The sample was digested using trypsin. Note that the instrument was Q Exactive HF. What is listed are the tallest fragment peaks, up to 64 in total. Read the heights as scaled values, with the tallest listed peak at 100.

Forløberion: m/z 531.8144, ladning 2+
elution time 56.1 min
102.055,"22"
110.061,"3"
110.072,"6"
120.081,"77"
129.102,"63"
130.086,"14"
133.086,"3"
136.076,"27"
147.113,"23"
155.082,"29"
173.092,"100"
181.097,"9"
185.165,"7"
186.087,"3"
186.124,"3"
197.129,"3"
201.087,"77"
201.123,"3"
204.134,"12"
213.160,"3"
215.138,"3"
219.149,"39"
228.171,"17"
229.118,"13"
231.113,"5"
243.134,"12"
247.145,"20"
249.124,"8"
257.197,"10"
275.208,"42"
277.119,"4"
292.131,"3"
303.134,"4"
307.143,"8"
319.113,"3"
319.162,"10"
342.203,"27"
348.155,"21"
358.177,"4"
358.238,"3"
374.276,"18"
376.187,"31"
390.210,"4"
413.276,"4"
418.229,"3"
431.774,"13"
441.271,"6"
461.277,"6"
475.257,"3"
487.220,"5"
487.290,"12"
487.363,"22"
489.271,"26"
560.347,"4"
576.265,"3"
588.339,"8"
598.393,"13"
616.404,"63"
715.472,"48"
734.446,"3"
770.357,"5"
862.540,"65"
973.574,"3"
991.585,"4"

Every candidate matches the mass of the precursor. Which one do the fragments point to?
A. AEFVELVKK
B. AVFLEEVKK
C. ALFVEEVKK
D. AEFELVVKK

A - AEFVELVKK.

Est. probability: 99%
Peak assignments:
mz,ion
102.055,imm E
120.081,imm F
129.102,y1-H2O
130.086,y1-NH3
147.113,y1
173.092,a2
185.165,LV-CO internal
201.087,b2
201.123,VE-CO internal
213.160,LV internal
215.138,EL-CO internal
219.149,FV-CO internal
228.171,VK internal
229.118,VE internal
243.134,EL internal
247.145,FV internal
249.124,EF-CO internal
257.197,y2-H2O
275.208,y2
277.119,EF internal
342.203,VEL internal
348.155,b3
358.177,EFV-H2O internal
358.238,y6++
374.276,y3
376.187,EFV internal
431.774,y7++
441.271,VELV internal
487.290,y8-H2O++
487.363,y4
489.271,FVEL internal
576.265,b5
598.393,y5-H2O
616.404,y5
715.472,y6
862.540,y7
973.574,y8-H2O
991.585,y8